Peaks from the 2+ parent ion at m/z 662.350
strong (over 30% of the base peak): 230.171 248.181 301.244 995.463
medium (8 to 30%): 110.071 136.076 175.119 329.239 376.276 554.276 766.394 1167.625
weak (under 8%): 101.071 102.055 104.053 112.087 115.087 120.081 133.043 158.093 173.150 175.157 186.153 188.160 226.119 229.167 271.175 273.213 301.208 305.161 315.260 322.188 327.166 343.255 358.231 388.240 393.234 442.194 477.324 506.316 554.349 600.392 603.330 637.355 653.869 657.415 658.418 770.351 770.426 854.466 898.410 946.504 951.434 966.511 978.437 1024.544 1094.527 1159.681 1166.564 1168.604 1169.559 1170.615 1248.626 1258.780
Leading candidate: [TMT6plex]-VPQTDMTFR
Estimated confidence: almost certain, 99%
Modifications: a TMT 6/10/11-plex tag on the N-terminus
Formula: C55[13C]4H95N14[15N]O17S
Theoretical neutral mass: 1322.6856 Da
Bond coverage: 6 of 8
Source protein: Apolipoprotein B-100 (APOB, P04114)
Protein positions: 1216-1224
Organism: Homo sapiens
Precursor neutral mass: 1322.685 Da
Fragment ions: 175.119 is y1 | 322.188 is y2 | 554.276 is y4 | 770.351 is y6 | 898.410 is y7 | 995.463 is y8 | 329.239 is b1 | 554.349 is b3 | 770.426 is b5 | 158.093 is y1-NH3 | 305.161 is y2-NH3 | 978.437 is y8-NH3 | 301.244 is a1 | 327.166 is int PQT | 442.194 is int PQTD | 101.071 is imm Q | 104.053 is imm M | 112.087 is imm R-NH3 | 120.081 is imm F | 230.171 is tag ion

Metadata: Organism: Homo sapiens. Sample conditions: material: esophageal biopsy; multiplexed: Barrett's esophagus, paired adjacent normal and non-Barrett's control biopsies. Digest: trypsin. The instrument was Q Exactive HF-X. Note that fragments of known charge are reported as if singly charged.